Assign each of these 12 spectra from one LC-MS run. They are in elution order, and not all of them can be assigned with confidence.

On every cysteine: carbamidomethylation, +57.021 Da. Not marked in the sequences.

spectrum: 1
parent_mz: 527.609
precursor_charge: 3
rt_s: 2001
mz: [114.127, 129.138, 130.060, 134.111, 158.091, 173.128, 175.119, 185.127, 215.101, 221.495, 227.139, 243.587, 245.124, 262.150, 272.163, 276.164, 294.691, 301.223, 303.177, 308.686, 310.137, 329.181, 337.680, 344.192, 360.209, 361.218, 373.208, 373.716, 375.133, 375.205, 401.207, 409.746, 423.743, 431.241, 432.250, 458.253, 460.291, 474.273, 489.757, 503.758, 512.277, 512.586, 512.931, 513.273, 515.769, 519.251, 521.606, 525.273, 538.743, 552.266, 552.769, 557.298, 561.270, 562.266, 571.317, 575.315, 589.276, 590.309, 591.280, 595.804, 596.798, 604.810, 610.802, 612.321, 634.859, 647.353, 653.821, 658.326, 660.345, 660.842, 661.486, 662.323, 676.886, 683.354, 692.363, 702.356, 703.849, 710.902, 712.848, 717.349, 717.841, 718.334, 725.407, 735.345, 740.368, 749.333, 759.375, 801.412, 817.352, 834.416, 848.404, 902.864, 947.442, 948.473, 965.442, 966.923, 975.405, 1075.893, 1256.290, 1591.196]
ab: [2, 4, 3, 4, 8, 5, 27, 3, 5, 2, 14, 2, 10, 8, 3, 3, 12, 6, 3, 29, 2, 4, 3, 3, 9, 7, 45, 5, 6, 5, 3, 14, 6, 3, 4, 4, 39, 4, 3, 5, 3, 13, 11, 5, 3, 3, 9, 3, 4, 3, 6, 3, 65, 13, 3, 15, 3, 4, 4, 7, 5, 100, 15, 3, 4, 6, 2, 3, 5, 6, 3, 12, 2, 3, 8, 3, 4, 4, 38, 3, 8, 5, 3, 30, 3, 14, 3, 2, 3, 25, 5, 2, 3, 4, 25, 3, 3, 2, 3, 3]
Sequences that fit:
1. [Dimethyl]-KTDSK[Dimethyl]MVCDVVSR (0.60)
2. K[Dimethyl]TDSK[Dimethyl]MVCDVVSR (0.25)
The doubt is over which residue is modified.
Peak annotations for the first candidate: 604.810 = y10++; 561.270 = b9++; 373.208 = b3+; 460.291 = y4+; 712.848 = y12++; 735.345 = y6+; 308.686 = b5++; 175.119 = y1+; 965.442 = y8+; 834.416 = y7+; 610.802 = b10++; 575.315 = y5+; 662.323 = y11++; 245.124 = y2-NH3+; 521.606 = precursor-H2O+++; 262.150 = y2+; 158.091 = y1-NH3+; 595.804 = y10-H2O++; 361.218 = y3+; 660.842 = b11++ iso1; 375.133 = internal VCD; 423.743 = b7++; 215.101 = internal DV; 375.205 = internal SK[Dimethyl]M; 660.345 = b11++; 503.758 = b8++; 129.138 = a1+; 703.849 = b12++; 474.273 = internal SK[Dimethyl]MV; 344.192 = y3-NH3+; 947.442 = y8-H2O+; 552.266 = b9-H2O++; 557.298 = y5-H2O+; 653.821 = y11-NH3++

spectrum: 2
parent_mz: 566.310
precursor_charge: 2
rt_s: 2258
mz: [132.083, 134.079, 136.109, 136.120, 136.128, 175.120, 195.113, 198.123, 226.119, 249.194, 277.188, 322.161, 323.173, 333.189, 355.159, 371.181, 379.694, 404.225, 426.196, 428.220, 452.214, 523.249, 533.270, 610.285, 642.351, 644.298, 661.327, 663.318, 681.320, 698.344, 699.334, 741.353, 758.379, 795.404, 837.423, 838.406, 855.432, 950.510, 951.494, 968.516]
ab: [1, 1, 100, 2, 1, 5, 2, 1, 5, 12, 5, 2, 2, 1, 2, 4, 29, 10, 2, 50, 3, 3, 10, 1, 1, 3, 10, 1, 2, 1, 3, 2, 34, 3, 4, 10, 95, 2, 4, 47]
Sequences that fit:
1. [Dimethyl:2H(4)]-MIPPQEASAR (0.90)
PTMs: a deuterated dimethyl label on the N-terminus
Explained intensity: 96%
Peak annotations: 136.109 = a1+; 855.432 = y8+; 428.220 = y8++; 968.516 = y9+; 758.379 = y7+; 379.694 = y7++; 249.194 = a2+; 661.327 = y6+; 533.270 = y5+; 404.225 = y4+; 838.406 = y8-NH3+; 175.120 = y1+; 277.188 = b2+; 226.119 = internal PQ; 371.181 = y7-NH3++; 837.423 = y8-H2O+; 951.494 = y9-NH3+; 523.249 = internal PPQEA; 452.214 = internal PPQE; 644.298 = y6-NH3+; 950.510 = y9-H2O+; 741.353 = y7-NH3+; 355.159 = internal PQE; 323.173 = internal PPQ; 426.196 = internal PQEA; 322.161 = y6-H2O++; 195.113 = internal PP; 198.123 = internal PQ-CO; 333.189 = y3+; 610.285 = internal PPQEAS

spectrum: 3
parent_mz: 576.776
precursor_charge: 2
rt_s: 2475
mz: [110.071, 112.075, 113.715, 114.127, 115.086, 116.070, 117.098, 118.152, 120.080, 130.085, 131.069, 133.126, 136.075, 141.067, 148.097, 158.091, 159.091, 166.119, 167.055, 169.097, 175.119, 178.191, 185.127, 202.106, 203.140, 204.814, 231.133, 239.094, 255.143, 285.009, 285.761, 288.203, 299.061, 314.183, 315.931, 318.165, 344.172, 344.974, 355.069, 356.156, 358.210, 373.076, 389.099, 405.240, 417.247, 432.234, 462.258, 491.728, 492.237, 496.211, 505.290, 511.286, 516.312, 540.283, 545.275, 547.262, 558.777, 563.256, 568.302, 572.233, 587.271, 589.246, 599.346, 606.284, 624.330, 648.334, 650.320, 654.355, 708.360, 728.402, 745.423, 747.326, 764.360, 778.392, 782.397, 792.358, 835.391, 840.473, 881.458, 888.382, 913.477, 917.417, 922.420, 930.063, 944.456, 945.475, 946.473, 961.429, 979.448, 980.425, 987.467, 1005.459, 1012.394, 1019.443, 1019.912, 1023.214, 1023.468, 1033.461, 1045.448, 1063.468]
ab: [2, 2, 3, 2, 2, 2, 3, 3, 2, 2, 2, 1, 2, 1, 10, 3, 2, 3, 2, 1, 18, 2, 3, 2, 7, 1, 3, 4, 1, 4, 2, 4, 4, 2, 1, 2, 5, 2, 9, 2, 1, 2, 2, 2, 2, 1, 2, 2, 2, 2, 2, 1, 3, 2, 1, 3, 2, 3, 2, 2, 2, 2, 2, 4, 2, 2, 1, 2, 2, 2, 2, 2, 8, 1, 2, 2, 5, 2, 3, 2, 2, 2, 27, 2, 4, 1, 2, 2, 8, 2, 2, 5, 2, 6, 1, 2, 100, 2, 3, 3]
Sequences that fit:
1. [Dimethyl]-TTSAGTGGMWR (0.90)
PTMs: dimethylation on the N-terminus
Explained intensity: 52%
Peak annotations: 1023.468 = y10+; 922.420 = y9+; 175.119 = y1+; 764.360 = y7+; 203.140 = a2+; 835.391 = y8+; 1005.459 = y10-H2O+; 344.172 = y2-NH3+; 606.284 = y5+; 231.133 = b2+; 547.262 = b6+; 158.091 = y1-NH3+; 318.165 = b3+; 159.091 = imm(W); 747.326 = y7-NH3+; 792.358 = b9+; 492.237 = y3+; 589.246 = y5-NH3+; 130.085 = b1+

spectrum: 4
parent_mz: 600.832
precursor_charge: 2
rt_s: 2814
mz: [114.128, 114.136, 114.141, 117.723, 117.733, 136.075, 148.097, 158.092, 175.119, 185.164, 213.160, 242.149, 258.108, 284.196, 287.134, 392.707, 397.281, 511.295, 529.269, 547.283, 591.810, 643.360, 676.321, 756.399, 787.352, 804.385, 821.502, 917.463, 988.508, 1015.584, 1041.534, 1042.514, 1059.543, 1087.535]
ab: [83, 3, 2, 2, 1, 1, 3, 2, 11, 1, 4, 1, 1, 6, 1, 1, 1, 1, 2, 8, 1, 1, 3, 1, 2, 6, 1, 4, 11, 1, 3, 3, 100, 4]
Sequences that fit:
1. [Dimethyl]-LAAIQESGVER (0.90)
PTMs: dimethylation on the N-terminus
Explained intensity: 91%
Peak annotations: 1059.543 = y10+; 114.128 = a1+; 175.119 = y1+; 988.508 = y9+; 547.283 = y5+; 284.196 = b3+; 804.385 = y7+; 917.463 = y8+; 213.160 = b2+; 1041.534 = y10-H2O+; 1042.514 = y10-NH3+; 676.321 = y6+; 787.352 = y7-NH3+; 529.269 = y5-H2O+; 158.092 = y1-NH3+; 258.108 = internal QE; 287.134 = y2-NH3+; 397.281 = b4+; 242.149 = internal IQ; 185.164 = a2+

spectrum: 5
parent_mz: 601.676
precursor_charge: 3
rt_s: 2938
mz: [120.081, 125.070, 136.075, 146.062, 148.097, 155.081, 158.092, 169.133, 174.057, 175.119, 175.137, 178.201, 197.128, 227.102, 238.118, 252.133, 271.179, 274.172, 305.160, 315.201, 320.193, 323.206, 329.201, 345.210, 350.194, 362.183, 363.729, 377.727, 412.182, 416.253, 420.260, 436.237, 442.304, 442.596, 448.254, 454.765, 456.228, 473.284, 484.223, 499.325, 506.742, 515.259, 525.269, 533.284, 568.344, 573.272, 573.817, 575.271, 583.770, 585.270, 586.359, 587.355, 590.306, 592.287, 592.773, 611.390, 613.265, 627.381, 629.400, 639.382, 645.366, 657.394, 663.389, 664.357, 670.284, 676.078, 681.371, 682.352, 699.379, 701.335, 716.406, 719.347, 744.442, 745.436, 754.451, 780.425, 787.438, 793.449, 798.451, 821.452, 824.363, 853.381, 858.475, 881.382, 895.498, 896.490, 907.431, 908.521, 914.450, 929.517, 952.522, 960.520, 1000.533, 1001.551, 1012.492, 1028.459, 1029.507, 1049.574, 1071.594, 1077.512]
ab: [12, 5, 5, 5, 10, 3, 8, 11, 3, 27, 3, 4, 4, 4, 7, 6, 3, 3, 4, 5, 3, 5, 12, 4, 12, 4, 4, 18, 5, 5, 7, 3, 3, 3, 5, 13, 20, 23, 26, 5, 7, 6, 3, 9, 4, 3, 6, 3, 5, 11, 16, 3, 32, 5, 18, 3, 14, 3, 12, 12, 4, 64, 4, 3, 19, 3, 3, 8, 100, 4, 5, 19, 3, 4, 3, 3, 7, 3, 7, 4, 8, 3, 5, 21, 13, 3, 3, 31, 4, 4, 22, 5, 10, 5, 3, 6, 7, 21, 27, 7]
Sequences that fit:
1. [Dimethyl]-SLGK[Dimethyl]GSAPPGPVPEGQIR (0.90)
PTMs: dimethylation on the N-terminus and dimethylation on K4
Explained intensity: 51%
Peak annotations: 699.379 = y6+; 657.394 = b7+; 908.521 = b10+; 175.119 = y1+; 473.284 = y4+; 952.522 = y9+; 1049.574 = y10+; 377.727 = b8++; 586.359 = b6+; 895.498 = y8+; 454.765 = b10++; 629.400 = a7+; 639.382 = b7-H2O+; 329.201 = b7++; 350.194 = y6++; 169.133 = internal PV-CO; 158.092 = y1-NH3+; 682.352 = y6-NH3+; 798.451 = y7+; 573.817 = y11++; 252.133 = internal PPG; 448.254 = y8++; 412.182 = internal PEGQ; 499.325 = b5+; 227.102 = internal PE; 568.344 = b6-H2O+; 197.128 = internal PV; 271.179 = y2-NH3+; 442.304 = b4+; 754.451 = b8+; 320.193 = b7-H2O++; 525.269 = internal PEGQI; 155.081 = internal PG

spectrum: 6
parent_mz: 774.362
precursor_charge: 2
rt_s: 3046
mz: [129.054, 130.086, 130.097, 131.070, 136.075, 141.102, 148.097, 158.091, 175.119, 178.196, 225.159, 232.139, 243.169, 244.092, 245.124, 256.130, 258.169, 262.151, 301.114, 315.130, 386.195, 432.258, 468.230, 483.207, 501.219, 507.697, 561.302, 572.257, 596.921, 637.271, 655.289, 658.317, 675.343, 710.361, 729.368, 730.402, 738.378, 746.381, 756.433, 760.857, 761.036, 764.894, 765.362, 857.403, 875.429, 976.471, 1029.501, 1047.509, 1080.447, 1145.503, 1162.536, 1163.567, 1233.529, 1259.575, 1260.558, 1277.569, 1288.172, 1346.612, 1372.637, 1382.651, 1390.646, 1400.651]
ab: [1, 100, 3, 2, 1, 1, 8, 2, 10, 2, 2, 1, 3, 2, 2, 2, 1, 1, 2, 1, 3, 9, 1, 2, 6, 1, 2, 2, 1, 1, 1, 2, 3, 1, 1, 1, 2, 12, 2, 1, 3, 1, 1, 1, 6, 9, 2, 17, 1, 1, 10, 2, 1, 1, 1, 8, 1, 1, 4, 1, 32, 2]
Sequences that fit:
1. [Dimethyl]-ELDDATEANEGLSR (0.90)
PTMs: dimethylation on the N-terminus
Explained intensity: 83%
Peak annotations: 130.086 = a1+; 1390.646 = y13+; 1047.509 = y10+; 746.381 = y7+; 1162.536 = y11+; 175.119 = y1+; 432.258 = y4+; 976.471 = y9+; 1277.569 = y12+; 501.219 = b4+; 875.429 = y8+; 1372.637 = y13-H2O+; 675.343 = y6+; 386.195 = b3+; 243.169 = a2+; 572.257 = b5+; 1029.501 = y10-H2O+; 244.092 = internal NE; 301.114 = internal NEG; 158.091 = y1-NH3+; 658.317 = y6-NH3+; 483.207 = b4-H2O+; 561.302 = y5+; 245.124 = y2-NH3+; 1145.503 = y11-NH3+; 262.151 = y2+; 655.289 = b6-H2O+; 315.130 = internal EAN; 765.362 = precursor-H2O++

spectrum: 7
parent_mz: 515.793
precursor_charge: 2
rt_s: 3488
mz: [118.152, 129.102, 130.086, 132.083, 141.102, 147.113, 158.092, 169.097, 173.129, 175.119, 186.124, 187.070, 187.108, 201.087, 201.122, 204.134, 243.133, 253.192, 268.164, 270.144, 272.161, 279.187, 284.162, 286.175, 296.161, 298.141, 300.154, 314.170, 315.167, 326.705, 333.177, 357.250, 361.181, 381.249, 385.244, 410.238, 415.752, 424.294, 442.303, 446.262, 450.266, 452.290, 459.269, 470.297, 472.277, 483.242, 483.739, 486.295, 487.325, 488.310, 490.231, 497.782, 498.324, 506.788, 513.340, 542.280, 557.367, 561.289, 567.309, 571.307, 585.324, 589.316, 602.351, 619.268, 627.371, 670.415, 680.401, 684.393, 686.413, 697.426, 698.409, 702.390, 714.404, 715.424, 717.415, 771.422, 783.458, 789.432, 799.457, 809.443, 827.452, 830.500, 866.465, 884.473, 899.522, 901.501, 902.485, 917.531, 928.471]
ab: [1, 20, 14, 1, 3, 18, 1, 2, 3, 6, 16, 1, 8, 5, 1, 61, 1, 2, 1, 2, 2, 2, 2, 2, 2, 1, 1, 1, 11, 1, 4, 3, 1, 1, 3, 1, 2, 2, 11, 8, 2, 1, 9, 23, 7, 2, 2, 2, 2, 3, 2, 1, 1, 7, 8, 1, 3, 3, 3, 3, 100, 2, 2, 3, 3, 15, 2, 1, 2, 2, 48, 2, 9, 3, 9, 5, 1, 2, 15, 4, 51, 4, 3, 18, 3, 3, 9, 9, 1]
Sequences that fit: unidentified

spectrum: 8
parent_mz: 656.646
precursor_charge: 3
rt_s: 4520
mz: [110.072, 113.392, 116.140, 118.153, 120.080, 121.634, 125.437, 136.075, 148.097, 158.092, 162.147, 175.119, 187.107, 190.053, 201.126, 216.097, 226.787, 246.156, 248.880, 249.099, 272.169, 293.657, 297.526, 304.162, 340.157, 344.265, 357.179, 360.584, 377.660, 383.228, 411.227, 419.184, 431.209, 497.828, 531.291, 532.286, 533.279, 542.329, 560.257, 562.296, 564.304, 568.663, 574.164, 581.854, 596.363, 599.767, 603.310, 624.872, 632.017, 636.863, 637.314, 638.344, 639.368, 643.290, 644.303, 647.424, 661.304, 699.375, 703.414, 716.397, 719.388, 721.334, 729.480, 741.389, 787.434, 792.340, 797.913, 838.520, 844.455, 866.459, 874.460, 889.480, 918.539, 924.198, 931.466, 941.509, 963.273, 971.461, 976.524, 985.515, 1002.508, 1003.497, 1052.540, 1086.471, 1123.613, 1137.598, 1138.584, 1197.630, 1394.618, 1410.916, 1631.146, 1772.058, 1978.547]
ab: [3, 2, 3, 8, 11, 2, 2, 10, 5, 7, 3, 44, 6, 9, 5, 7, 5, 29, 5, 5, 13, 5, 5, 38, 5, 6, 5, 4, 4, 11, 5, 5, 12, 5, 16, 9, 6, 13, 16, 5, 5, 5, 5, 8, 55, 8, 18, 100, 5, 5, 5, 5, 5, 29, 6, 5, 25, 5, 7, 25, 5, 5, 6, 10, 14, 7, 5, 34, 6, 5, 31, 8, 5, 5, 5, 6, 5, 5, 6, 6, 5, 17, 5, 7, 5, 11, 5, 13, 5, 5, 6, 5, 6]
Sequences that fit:
1. [Dimethyl]-TSDVETMSSQSALALDER (0.90)
PTMs: dimethylation on the N-terminus
Explained intensity: 29%
Peak annotations: 175.119 = y1+; 304.162 = y2+; 874.460 = y8+; 643.290 = b6-H2O+; 661.304 = b6+; 716.397 = y6+; 603.310 = y5+; 560.257 = b5+; 787.434 = y7+; 431.209 = b4+; 158.092 = y1-NH3+; 792.340 = b7+; 699.375 = y6-NH3+; 419.184 = y3+; 1002.508 = y9+

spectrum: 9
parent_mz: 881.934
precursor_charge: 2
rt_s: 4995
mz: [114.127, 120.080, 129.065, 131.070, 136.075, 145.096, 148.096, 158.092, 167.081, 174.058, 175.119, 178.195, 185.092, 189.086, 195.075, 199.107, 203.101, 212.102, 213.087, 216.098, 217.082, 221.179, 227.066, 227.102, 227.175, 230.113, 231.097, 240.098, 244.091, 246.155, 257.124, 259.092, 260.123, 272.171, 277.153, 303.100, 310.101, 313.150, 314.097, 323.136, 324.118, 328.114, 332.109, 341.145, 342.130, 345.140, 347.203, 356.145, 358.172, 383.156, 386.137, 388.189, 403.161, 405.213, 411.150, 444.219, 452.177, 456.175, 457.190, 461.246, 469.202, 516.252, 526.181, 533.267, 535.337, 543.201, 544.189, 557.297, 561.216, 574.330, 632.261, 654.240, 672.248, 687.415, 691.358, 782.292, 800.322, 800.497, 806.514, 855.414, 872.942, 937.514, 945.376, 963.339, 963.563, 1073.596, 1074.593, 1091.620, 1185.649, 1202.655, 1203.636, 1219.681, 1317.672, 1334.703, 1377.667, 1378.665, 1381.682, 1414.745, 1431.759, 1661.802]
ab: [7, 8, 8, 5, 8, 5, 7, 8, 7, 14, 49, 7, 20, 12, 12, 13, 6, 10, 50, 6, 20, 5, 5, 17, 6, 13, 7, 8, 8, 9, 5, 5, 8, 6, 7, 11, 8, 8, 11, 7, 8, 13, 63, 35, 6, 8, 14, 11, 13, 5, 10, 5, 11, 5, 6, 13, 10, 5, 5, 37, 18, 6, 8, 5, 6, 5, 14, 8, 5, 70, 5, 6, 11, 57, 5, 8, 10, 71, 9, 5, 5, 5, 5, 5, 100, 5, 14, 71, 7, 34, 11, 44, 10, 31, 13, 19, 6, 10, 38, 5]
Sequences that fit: unknown

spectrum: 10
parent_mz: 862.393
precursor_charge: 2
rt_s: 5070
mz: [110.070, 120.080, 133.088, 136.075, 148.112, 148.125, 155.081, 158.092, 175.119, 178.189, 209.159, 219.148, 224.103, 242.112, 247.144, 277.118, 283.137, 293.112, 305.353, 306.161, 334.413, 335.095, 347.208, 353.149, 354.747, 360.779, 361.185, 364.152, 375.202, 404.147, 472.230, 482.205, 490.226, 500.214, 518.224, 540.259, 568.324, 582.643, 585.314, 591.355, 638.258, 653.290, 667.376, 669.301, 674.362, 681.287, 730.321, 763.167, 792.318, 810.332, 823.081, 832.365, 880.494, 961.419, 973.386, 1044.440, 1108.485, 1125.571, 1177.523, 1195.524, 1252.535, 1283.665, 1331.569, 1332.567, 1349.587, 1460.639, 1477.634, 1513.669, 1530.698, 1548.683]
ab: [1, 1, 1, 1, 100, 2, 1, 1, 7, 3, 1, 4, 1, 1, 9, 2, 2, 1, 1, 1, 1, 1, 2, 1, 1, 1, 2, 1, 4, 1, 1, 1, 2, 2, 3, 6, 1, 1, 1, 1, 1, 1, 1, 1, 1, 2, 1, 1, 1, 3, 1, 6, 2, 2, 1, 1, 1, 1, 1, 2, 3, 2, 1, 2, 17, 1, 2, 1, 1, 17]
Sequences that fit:
1. [Dimethyl]-FAQPGSFEYEYAMR (0.90)
PTMs: dimethylation on the N-terminus
Explained intensity: 80%
Peak annotations: 148.112 = a1+; 1548.683 = y13+; 1349.587 = y11+; 247.144 = b2+; 175.119 = y1+; 832.365 = y6+; 540.259 = y4+; 375.202 = b3+; 219.148 = a2+; 1252.535 = y10+; 518.224 = internal PGSFE; 961.419 = y7+; 347.208 = a3+; 681.287 = internal PGSFEY; 1332.567 = y11-NH3+; 1477.634 = y12+; 277.118 = internal FE; 1195.524 = y9+; 364.152 = internal SFE; 669.301 = y5+; 158.092 = y1-NH3+; 242.112 = internal PGS; 1460.639 = y12-NH3+; 136.075 = imm(Y); 730.321 = y12-H2O++; 293.112 = internal EY; 1530.698 = y13-H2O+; 155.081 = internal PG; 224.103 = internal PGS-H2O; 1108.485 = y8+; 1331.569 = y11-H2O+; 120.080 = imm(F); 306.161 = y2+

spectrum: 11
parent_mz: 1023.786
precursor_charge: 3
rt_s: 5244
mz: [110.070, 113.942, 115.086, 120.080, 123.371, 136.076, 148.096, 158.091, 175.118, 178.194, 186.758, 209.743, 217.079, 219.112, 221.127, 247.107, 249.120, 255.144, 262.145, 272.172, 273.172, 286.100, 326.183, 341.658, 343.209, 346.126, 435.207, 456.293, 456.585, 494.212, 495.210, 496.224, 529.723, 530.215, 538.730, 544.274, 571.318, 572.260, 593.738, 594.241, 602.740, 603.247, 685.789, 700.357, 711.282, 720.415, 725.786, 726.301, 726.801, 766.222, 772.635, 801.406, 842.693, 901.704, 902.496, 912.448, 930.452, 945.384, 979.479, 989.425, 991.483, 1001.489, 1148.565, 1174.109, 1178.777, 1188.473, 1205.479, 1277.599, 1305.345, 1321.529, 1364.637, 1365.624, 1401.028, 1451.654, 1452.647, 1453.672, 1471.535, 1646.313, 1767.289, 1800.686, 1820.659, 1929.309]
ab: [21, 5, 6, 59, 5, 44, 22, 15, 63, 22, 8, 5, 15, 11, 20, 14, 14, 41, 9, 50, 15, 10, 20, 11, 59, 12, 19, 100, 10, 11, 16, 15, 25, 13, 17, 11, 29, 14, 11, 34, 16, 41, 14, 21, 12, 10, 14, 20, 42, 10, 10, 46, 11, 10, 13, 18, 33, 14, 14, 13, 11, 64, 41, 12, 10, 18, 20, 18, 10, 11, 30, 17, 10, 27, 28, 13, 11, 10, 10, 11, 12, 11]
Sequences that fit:
1. [Dimethyl:2H(4)]-TDSTHSSNESEYTFSSEFAETEDIAPR (0.90)
PTMs: a deuterated dimethyl label on the N-terminus
Explained intensity: 53%
Peak annotations: 456.293 = y4+; 1001.489 = y9+; 175.118 = y1+; 343.209 = y3+; 120.080 = imm(F); 272.172 = y2+; 801.406 = y7+; 136.076 = imm(Y); 255.144 = y2-NH3+; 1148.565 = y10+; 930.452 = y8+; 1364.637 = y12+; 571.318 = y5+; 1452.647 = y13+ iso1; 1451.654 = y13+; 110.070 = imm(H); 700.357 = y6+; 326.183 = y3-NH3+; 912.448 = y8-H2O+; 1277.599 = y11+; 496.224 = b9++; 158.091 = y1-NH3+; 217.079 = internal ES; 685.789 = b12++; 346.126 = internal ESE; 219.112 = internal FA

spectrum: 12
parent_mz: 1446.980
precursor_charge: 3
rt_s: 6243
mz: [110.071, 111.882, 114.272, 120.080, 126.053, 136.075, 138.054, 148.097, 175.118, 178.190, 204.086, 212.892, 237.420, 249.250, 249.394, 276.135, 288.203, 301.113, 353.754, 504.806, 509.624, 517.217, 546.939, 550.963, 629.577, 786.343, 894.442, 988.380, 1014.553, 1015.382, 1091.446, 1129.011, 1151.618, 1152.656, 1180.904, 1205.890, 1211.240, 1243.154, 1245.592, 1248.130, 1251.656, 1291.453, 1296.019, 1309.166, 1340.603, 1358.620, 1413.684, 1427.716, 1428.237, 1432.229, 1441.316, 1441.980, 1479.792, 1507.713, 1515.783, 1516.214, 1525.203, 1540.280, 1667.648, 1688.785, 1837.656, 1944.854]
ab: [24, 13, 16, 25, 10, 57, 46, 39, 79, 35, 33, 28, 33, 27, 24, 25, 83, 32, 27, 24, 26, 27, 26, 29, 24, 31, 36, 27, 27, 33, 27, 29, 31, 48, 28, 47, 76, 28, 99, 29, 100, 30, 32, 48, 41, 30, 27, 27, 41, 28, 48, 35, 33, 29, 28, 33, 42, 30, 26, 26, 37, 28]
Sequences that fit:
1. [Acetyl]-SNGYEDHMAEDCRDDIGRTNLIVNYLPQNMTQEELR (0.30)
Peak annotations: 1251.656 = y21++; 1245.592 = y10+; 288.203 = y2+; 175.118 = y1+; 136.075 = imm(Y); 1309.166 = y22++; 1441.316 = precursor-NH3+++; 1837.656 = b15+; 1516.214 = y25-NH3++; 301.113 = b3+; 1291.453 = b11+; 1243.154 = y21-NH3++; 110.071 = imm(H)

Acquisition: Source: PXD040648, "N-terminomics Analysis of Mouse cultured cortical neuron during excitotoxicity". Organism(s): Mus musculus. Sample conditions: strain: C57BL/6; material: primary cortical neurons (embryonic, 7 days in vitro); medium: neurobasal medium with B27; extract: N-terminal peptide enrichment (TAILS); fraction: fraction 1. Protease for the digest: trypsin. Instrument: LTQ Orbitrap (fragmentation by HCD).